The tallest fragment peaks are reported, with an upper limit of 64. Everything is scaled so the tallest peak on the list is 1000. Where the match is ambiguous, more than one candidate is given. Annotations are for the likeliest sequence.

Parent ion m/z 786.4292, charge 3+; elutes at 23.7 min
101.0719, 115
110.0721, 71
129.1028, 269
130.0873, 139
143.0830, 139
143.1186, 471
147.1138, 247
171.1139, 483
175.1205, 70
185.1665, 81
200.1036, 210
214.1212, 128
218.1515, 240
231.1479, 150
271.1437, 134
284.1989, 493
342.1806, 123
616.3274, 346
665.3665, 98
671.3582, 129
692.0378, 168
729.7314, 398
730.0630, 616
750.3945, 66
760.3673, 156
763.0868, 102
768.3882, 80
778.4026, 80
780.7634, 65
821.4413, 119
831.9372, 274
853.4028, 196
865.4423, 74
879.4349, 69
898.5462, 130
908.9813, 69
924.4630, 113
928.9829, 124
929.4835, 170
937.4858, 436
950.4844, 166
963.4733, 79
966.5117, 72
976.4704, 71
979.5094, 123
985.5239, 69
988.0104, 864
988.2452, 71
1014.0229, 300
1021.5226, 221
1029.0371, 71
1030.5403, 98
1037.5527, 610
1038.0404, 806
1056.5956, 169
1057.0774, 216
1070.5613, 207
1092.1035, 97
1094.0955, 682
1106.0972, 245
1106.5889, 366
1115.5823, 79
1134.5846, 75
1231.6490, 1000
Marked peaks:
y1: 147.1138
y2: 218.1515
y16++: 908.9813
y17++: 937.4858
y18++: 988.0104
y19++: 1037.5527
y19+++: 692.0378
y20++: 1094.0955
y20+++: 729.7314
b2: 171.1139
b3: 284.1989
b19++: 1014.0229
b20++: 1070.5613
b21++: 1106.0972
y1-H2O: 129.1028
y1-NH3: 130.0873
y17-NH3++: 928.9829
y18-NH3++: 979.5094
y19-NH3++: 1029.0371
a2: 143.1186
precursor-NH3+++: 780.7634
int QA: 200.1036
Q immonium: 101.0719
y20+++ 13C: 730.0630
y17-NH3++ 13C: 929.4835
Suggested sequence: AVLVTGAMQAERERSEALNLAK
Posterior probability: 0.90
Modified residues: none
Molecular formula: C99H173N31O33S
Calculated monoisotopic mass: 2356.2533 Da
Share of listed intensity explained: 54%
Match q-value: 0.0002
Precursor neutral mass: 2356.266 Da
Residues the ladder does not order: A1-V2, A7-N19
Further peaks fit a co-eluting peptide: AAAQPLAEANAGSVFR (2+), giving b2 143.0830, y1 175.1205, b3 214.1212, b4 342.1806, y7 750.3945, y12 1231.6490

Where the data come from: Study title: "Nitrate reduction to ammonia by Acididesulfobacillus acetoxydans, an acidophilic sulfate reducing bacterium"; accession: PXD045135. The sample material stems from Acididesulfobacillus acetoxydans. The sample: strain: DSM 29876; material: cells; medium: anoxic basal medium with glycerol and yeast extract; time: mid-exponential phase; treatment: nitrate as electron acceptor (20 mM nitrate). Enzyme: trypsin. The peptide ions were fragmented by HCD; the mass spectrometer was Orbitrap Exploris 480.